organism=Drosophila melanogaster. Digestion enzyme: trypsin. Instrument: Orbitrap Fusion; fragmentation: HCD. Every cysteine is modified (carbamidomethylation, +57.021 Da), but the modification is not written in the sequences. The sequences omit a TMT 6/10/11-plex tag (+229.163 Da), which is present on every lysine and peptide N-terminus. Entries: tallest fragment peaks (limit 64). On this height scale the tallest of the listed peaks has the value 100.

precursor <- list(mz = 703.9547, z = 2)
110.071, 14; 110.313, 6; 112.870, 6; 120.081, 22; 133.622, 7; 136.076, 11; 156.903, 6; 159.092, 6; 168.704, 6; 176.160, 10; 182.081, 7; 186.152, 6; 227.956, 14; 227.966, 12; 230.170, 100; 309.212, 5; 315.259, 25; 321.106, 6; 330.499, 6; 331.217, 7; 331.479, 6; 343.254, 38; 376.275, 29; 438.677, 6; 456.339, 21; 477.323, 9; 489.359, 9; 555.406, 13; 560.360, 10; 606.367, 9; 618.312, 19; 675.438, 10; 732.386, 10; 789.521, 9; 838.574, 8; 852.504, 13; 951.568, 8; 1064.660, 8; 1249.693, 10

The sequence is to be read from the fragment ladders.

Precursor neutral mass is 1405.895 Da (m/z 703.9547, charge state 2+).

Reading from the C-terminal end, the y series starts at water plus a proton (19.018):
y1 376.275: +357.257 = K(+229.16)
y2 477.323: +101.048 = T
y3 606.367: +129.044 = E
y5 852.504: +246.137 = a gap (could be F + V, in either order)
y6 951.568: +99.064 = V
y7 1064.660: +113.092 = L/I
From the last y ion to the whole peptide (MH+): 342.24 = L/I with the terminal +229.16

b ions in order from the N-terminus, measured from a proton (1.007):
b1 343.254: +342.247 = L/I with the terminal +229.16
b2 456.339: +113.085 = L/I
b3 555.406: +99.067 = V

These steps get as far as LLV(246.137 Da)ETK, leaving the gaps open. I and L are not distinguished.

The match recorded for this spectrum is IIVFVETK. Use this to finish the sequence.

FV weighs 246.137, for the gap of 246.137.
Total: 1405.895 Da calculated, 1405.895 Da from the precursor.

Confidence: confident
Assignments: {"y1": 376.275, "y2": 477.323, "y3": 606.367, "y5": 852.504, "y6": 951.568, "y7": 1064.660, "b1": 343.254, "b2": 456.339, "b3": 555.406, "a1": 315.259, "Imm-F": 120.081, "tag ion": 230.170}